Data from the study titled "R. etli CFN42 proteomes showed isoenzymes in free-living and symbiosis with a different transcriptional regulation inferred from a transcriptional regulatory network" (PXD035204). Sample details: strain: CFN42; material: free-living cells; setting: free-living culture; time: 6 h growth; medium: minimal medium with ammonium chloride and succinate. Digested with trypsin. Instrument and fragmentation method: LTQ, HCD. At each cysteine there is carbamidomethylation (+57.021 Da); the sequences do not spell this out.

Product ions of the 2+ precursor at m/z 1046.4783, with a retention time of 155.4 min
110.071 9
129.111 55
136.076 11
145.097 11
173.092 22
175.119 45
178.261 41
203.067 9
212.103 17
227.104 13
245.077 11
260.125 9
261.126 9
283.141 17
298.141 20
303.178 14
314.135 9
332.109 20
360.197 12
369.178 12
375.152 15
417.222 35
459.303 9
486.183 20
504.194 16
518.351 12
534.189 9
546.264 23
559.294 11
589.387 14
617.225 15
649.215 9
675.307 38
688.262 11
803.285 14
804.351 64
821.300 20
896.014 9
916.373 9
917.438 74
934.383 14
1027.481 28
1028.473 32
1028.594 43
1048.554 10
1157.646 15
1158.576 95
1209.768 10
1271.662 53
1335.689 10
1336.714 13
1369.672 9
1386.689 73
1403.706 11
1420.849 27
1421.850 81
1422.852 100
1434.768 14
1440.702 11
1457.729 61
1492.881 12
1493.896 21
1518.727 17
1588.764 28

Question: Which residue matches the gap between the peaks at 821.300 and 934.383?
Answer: Spacing 113.083 -> leucine or isoleucine (L/I), residue mass 113.084.

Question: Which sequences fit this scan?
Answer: TASDEMADLLQLEEENQR [99%]

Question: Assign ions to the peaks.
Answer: 1158.576 (y9), 917.438 (y7), 1386.689 (y11), 804.351 (y6), 1457.729 (y12), 1271.662 (y10), 175.119 (y1), 675.307 (y5), 417.222 (y3), 1028.473 (y8-NH3), 1027.481 (y8-H2O), 1588.764 (y13), 546.264 (y4), 173.092 (b2), 821.300 (b8), 486.183 (b5-H2O), 332.109 (int SDE), 504.194 (b5), 375.152 (b4), 617.225 (b6-H2O), 934.383 (b9), 803.285 (b8-H2O), 303.178 (y2), 1440.702 (y12-NH3), 145.097 (a2), 688.262 (b7-H2O), 245.077 (int DE), 916.373 (b9-H2O), 1369.672 (y11-NH3), 260.125 (b3), 203.067 (int SD)

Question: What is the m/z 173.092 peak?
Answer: Peak m/z 173.092 -> b2: the first 2 residues (TA), charge 1+.

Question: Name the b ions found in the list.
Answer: b2, b3, b4, b5, b8 and b9.